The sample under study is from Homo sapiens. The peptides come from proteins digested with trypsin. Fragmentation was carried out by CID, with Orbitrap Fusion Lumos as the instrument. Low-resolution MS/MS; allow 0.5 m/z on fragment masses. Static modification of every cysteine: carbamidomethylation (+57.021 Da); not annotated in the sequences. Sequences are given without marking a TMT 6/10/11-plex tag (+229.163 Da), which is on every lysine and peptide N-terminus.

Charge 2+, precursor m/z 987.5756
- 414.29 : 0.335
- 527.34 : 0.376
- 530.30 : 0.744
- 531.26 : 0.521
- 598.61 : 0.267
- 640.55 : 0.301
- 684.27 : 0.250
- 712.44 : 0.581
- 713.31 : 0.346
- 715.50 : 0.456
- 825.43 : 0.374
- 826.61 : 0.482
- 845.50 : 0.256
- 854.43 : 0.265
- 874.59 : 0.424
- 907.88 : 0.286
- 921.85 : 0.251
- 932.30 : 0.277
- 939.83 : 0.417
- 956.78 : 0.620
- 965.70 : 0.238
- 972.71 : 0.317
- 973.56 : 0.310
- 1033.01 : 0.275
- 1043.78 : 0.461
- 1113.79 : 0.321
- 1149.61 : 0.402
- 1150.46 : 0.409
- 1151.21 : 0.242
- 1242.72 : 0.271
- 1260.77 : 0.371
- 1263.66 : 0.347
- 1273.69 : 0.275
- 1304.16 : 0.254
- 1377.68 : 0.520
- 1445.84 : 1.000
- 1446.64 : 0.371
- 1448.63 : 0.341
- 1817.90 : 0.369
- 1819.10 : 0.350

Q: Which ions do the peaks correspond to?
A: y3 +PGK 530.30, y5 +GQ 715.50, y9 1149.61, b2 +AL 414.29, b3 +L 527.34, b5 +AN 712.44, b6 +L 825.43, b7 +F 972.71, b8 +A 1043.78, b10-NH3 1242.72, b5 13C 713.31

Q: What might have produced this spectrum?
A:
#1 ALLANLFASEGQPGK	99%

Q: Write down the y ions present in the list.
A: y3, y5 and y9.

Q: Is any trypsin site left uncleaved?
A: The peptide contains none.